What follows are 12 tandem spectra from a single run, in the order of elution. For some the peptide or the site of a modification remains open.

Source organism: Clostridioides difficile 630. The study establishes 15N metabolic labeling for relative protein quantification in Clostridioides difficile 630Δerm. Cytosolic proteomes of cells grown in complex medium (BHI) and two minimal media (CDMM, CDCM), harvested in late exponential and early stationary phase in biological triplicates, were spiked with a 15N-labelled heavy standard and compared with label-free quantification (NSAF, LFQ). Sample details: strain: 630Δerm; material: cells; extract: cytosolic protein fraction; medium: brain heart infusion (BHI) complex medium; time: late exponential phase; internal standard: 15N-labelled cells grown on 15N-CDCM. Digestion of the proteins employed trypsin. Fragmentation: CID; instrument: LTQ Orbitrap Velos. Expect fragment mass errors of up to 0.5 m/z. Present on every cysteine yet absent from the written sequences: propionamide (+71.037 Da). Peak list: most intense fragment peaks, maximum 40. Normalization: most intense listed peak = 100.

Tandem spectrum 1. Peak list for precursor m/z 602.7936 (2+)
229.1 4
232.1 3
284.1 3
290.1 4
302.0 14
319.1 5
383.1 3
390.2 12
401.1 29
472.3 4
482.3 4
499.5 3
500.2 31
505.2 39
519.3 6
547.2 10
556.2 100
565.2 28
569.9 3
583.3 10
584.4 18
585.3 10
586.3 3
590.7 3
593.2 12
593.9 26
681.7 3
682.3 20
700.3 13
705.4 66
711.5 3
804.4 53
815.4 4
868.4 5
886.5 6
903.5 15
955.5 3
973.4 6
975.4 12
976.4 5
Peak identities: y2 at 232.1, b3-H2O at 284.1, b3 at 302.0, y3 at 319.1, b4-H2O at 383.1, y4 at 390.2, b4 at 401.1, a5 at 472.3, b5-H2O at 482.3, b5 at 500.2, y5 at 505.2, b11-H2O++ at 556.2, b11++ at 565.2, b6-H2O at 583.3, precursor-H2O++ at 593.9, b7-H2O at 682.3, b7 at 700.3, y7 at 705.4, y8 at 804.4, b8 at 815.4, b9-H2O at 868.4, y9 at 903.5, b10-H2O at 955.5, b10 at 973.4
Interpretation: DGEVVTVDASRG
Conf.: 0.99

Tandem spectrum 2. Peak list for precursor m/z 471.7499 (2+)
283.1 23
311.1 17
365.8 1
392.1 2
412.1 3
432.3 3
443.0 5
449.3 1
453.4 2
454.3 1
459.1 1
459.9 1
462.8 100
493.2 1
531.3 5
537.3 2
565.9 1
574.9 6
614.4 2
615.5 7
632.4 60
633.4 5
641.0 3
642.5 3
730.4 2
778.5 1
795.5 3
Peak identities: a2 at 283.1, b2 at 311.1, b3 at 412.1, y4 at 432.3, precursor-H2O++ at 462.8, y5 at 531.3, y6-NH3 at 615.5, y6 at 632.4, y6 iso1 at 633.4, y7 at 795.5
Interpretation: FYTVN(deam)AVK
Conf.: 0.95

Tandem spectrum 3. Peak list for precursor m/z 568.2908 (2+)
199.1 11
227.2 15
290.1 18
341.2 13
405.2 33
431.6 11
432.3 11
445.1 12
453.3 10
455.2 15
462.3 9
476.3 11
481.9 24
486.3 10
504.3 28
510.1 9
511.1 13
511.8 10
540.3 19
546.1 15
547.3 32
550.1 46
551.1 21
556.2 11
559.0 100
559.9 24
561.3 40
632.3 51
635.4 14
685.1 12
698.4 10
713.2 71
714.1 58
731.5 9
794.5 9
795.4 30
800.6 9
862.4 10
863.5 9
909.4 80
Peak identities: a2 at 199.1, b2 at 227.2, y2 at 290.1, b3 at 341.2, y3 at 405.2, y8++ at 455.2, a4 at 476.3, b4-H2O at 486.3, y4 or b4 at 504.3, y9++ at 511.8, precursor-H2O++ at 559.0, y5 at 561.3, y6 at 632.3, b7 at 731.5, y7 at 795.4, y8 at 909.4
Interpretation: ILNYAGVN(deam)DR
Conf.: 0.98

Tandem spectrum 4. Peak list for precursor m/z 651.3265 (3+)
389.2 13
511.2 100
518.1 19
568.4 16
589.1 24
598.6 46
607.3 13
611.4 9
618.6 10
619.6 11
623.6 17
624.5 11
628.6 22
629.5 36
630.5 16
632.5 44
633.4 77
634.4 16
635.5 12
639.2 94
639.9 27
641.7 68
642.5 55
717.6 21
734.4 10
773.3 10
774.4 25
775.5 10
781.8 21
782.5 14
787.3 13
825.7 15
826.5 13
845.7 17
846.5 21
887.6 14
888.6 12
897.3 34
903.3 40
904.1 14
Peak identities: y4 at 389.2, y5 or y9++ at 518.1, y16+++ at 598.6, b13++ at 717.6, y7 at 774.4, y7 iso1 at 775.5, b14++ at 781.8, y8 at 887.6, y16++ at 897.3, b17++ at 903.3
Interpretation: SAPKPFTTSM(ox)LQQEGANK isolated at M+1
Conf.: 0.99

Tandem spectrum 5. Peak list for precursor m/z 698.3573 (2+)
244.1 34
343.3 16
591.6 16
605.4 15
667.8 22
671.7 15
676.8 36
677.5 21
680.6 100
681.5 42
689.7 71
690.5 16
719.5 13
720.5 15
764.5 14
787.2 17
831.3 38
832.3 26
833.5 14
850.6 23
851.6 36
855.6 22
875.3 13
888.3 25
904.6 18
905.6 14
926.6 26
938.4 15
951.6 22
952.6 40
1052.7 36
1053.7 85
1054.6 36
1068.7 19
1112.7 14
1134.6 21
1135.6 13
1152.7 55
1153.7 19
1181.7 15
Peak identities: b2 or y2 at 244.1, b3 at 343.3, y7 at 850.6, b8 at 875.3, y8 at 951.6, y9 at 1052.7, b10-NH3 or y10-NH3 at 1134.6
Interpretation: WGVTTSQDYLPK isolated at M+1
Conf.: 0.40

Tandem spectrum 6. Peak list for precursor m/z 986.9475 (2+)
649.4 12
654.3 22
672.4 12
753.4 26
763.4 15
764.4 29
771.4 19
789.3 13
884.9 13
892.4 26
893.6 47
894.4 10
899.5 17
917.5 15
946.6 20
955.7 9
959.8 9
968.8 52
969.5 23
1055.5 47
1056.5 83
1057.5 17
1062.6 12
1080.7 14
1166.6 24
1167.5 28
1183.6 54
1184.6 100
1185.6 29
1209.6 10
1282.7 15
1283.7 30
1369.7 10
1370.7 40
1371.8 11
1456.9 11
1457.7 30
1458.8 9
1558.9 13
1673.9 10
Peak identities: y5 at 649.4, b7-H2O at 672.4, y6 at 764.4, y7 at 893.6, y7 iso1 at 894.4, b9-H2O at 899.5, b9 at 917.5, y8 at 1056.5, y8 iso1 at 1057.5, b10-H2O at 1062.6, b10 at 1080.7, y9-H2O at 1166.6, y9-NH3 at 1167.5, y9 at 1184.6, y9 iso1 at 1185.6, b11 at 1209.6, y10 at 1283.7, y11 at 1370.7, y11 iso1 at 1371.8, y12 at 1457.7, y12 iso1 at 1458.8, y13 at 1558.9, y14 at 1673.9
Interpretation: VSIDTSSVQYEN(deam)DDLMR
Conf.: 0.90
Alternatives: VSIDTSSVQYENDDLMR isolated at M+1 - 0.05
The extra dalton could be deamidation or an isotope peak.

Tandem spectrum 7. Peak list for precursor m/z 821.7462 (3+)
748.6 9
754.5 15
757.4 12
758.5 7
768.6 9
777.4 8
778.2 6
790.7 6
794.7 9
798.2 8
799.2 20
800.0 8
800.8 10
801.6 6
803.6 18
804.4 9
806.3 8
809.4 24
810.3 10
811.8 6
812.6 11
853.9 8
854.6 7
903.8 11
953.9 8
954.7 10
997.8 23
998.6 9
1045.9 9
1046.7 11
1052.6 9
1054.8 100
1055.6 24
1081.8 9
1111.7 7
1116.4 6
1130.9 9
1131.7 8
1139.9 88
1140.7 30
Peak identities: y15++ at 853.9, y16++ at 903.8, y17++ at 953.9, y18++ at 997.8, y19++ at 1054.8, b11 at 1111.7, y21++ at 1139.9
Interpretation: AIGINSTVNQLSDKDMENALNSK isolated at M+1
Conf.: 0.90

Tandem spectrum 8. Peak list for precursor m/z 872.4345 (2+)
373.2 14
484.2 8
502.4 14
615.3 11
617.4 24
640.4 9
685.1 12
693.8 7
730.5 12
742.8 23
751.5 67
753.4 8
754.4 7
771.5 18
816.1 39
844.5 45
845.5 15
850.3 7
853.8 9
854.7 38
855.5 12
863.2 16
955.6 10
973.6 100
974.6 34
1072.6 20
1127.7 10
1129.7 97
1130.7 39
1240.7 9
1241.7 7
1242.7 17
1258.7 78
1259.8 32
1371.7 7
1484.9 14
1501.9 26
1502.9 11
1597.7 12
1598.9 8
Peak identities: y3 at 373.2, y4 at 502.4, b5 at 615.3, y5 at 617.4, y12-H2O++ at 685.1, y12++ at 693.8, y6 at 730.5, y13++ at 751.5, b7-H2O at 753.4, b7 at 771.5, y14++ at 816.1, y7 at 844.5, y7 iso1 at 845.5, y8-H2O at 955.6, y8 at 973.6, y8 iso1 at 974.6, y9 at 1072.6, b10 at 1127.7, y10 at 1129.7, y10 iso1 at 1130.7, y11-H2O at 1240.7, b11 at 1242.7, y11 at 1258.7, y11 iso1 at 1259.8, b12 at 1371.7, b13 or y13-NH3 at 1484.9, y13 at 1501.9, y13 iso1 at 1502.9, b14 at 1597.7, b14 iso1 at 1598.9
Interpretation: IEN(deam)QEGVENLDEILK
Conf.: 0.90
Alternatives: IENQ(deam)EGVENLDEILK - 0.05
Localization is not certain.

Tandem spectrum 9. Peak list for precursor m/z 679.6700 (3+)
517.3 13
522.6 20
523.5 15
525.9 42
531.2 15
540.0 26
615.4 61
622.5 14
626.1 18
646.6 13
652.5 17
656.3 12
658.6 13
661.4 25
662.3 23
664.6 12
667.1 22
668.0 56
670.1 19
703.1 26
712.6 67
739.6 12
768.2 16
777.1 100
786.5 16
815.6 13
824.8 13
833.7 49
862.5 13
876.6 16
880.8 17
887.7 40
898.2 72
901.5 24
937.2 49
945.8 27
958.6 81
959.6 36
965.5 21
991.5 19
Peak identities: b10++ at 540.0, y12++ at 622.5, b12++ at 626.1, b6-H2O at 661.4, b14++ at 739.6, b15++ at 768.2, y7 at 786.5, b16++ at 824.8, y8 or y17++ at 901.5, b18++ at 945.8, y9 at 958.6, y9 iso1 at 959.6, b9 at 965.5
Interpretation: SFKDSNNDGIGDINGIIEK isolated at M+1
Conf.: 0.98

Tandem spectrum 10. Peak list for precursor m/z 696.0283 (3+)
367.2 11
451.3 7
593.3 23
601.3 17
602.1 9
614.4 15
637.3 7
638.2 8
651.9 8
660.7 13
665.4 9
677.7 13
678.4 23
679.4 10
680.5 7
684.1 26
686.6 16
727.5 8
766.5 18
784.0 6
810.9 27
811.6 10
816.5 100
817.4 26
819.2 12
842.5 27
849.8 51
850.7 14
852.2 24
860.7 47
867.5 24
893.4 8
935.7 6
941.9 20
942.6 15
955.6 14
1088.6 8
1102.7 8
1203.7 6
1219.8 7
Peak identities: y3 at 367.2, b12-H2O++ at 651.9, y7 at 766.5, b15++ at 810.9, b16++ at 860.7, y8 at 867.5, b17++ at 941.9, b10-H2O at 1088.6, b11 at 1219.8
Interpretation: N(deam)SYPTQSILTITSNVVYGK
Conf.: 0.75
Alternatives: NSYPTQ(deam)SILTITSNVVYGK - 0.05
Localization is not certain.

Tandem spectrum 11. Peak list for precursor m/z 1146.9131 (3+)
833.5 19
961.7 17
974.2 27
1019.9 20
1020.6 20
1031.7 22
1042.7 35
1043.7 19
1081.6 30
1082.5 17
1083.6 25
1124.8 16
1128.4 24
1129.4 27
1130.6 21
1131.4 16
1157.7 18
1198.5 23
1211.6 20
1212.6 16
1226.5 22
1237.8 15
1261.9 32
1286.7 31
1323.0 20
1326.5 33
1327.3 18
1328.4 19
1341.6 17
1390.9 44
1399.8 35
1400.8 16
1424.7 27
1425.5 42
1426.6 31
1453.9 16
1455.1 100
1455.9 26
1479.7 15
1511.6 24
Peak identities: b18-H2O++ at 961.7, b19++ at 1019.9, y19++ at 1031.7, y10 at 1042.7, y10 iso1 at 1043.7, y11 at 1157.7, b22++ at 1198.5, b12-H2O at 1211.6, b12-H2O iso1 at 1212.6, y22++ at 1226.5, y23++ at 1261.9, y12 at 1286.7, y24++ at 1326.5, y25++ at 1390.9, y13 at 1399.8, y13 iso1 at 1400.8, b26++ at 1424.7, y27++ at 1455.1, y28++ at 1511.6
Interpretation: ASEELGAEEAEIFEAHLLVLEDPELIGSAIDK isolated at M+1
Conf.: 0.90

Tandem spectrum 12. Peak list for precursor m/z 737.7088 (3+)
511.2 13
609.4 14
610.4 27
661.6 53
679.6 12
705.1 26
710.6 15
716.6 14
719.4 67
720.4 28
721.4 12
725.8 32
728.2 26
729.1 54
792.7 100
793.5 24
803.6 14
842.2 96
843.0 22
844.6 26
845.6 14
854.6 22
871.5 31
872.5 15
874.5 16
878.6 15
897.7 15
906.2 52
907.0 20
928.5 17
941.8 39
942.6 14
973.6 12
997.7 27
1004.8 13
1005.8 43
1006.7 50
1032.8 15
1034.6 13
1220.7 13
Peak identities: b5-NH3 at 511.2, y10++ at 661.6, y12++ at 792.7, y13++ at 842.2, y7 at 844.6, y7 iso1 at 845.6, b8-H2O at 871.5, b8-H2O iso1 at 872.5, y14++ at 906.2, y15++ at 941.8, y16++ at 1005.8, b17++ or y17-H2O++ at 1032.8
Interpretation: QAEAQVFDYWKDINILEK isolated at M+1
Conf.: 0.85
Alternatives: QAEAQVFDYWKDIN(deam)ILEK - 0.15
The extra dalton could be deamidation or an isotope peak.